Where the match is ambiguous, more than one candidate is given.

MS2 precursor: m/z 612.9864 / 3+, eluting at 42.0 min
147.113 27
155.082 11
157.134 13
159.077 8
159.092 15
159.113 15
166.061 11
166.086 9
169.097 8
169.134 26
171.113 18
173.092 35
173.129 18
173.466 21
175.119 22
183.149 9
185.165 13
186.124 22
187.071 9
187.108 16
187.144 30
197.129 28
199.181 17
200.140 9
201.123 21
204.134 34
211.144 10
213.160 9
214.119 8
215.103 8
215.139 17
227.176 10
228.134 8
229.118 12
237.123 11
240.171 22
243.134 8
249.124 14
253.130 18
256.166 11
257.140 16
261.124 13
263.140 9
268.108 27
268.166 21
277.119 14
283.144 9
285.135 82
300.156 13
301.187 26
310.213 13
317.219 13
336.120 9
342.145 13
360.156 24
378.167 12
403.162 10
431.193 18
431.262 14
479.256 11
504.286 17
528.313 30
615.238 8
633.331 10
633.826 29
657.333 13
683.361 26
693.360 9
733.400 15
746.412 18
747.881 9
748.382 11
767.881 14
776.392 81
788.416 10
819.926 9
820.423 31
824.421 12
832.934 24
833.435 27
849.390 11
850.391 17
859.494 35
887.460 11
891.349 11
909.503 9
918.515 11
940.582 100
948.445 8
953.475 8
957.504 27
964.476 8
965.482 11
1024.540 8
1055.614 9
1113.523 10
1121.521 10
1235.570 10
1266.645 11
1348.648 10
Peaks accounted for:
- 147.113: y1
- 204.134: y2
- 317.219: y3
- 159.113: y3++
- 431.262: y4
- 1024.540: y9
- 1266.645: y12
- 633.826: y12++
- 683.361: y13++
- 747.881: y14++
- 776.392: y15++
- 832.934: y16++
- 173.092: b2
- 186.124: y2-H2O
- 187.108: y2-NH3
- 767.881: y15-NH3++
- 824.421: y16-NH3++
- 155.082: b2-H2O
- 268.166: b3-H2O
- 300.156: internal IGE
- 748.382: y14++ M+1
- 833.435: y16++ M+1
Top hit: ATIGEVGNADHELVNIGK
Probability: 99%
Mods: none; Calculated mass: 1835.9377 Da; Cleavages seen: 10 of 17; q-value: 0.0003; Measured neutral mass: 1835.937 Da

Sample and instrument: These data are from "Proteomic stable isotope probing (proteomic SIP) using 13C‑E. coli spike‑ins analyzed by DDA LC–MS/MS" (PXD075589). The sample: organism: mouse gut microbiome with Escherichia coli spike-in; material: feces peptides spiked with E. coli peptides; treatment: 13C-labeled E. coli peptide spike-in; dose: 2 atom% 13C. Protease used: trypsin. Spectra were recorded on Orbitrap Fusion using HCD fragmentation.